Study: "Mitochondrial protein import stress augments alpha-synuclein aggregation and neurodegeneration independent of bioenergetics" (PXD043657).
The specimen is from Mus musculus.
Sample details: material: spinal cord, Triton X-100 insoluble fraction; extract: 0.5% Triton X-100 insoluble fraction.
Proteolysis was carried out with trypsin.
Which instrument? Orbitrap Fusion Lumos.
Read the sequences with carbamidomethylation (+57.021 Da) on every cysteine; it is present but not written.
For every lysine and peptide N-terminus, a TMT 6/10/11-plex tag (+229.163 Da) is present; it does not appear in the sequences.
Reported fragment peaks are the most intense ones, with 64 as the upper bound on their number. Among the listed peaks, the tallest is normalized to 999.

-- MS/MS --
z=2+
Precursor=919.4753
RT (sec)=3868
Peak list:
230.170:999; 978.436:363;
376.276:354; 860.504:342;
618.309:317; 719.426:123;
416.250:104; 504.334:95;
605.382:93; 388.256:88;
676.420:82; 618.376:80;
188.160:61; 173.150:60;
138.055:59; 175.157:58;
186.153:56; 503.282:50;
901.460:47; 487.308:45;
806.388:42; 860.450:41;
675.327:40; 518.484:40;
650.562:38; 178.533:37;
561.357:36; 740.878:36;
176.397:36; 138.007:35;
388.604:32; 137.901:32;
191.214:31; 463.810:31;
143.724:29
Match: WSDTSGDPSATQK
How sure: high
Runners-up: none
PTMs: only the fixed ones
Elemental formula: C73[13C]8H126N18[15N]2O28
Error: +5.5 ppm
Explained intensity: 74%
Bonds covered: 9 of 12
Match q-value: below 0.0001
Source protein: Nesprin-1 (Syne1, Q6ZWR6)
Location: 2864-2876
Protein's organism: Mus musculus
Measured neutral mass: 1836.936 Da
Fragment assignments: 230.170 is cleaved tag, 978.436 is b_7, 376.276 is y_1, 860.504 is y_6, 618.309 is b_3, 416.250 is b_1, 504.334 is y_2, 605.382 is y_3, 388.256 is a_1, 676.420 is y_4, 503.282 is b_2, 487.308 is y_2-NH3, 806.388 is b_5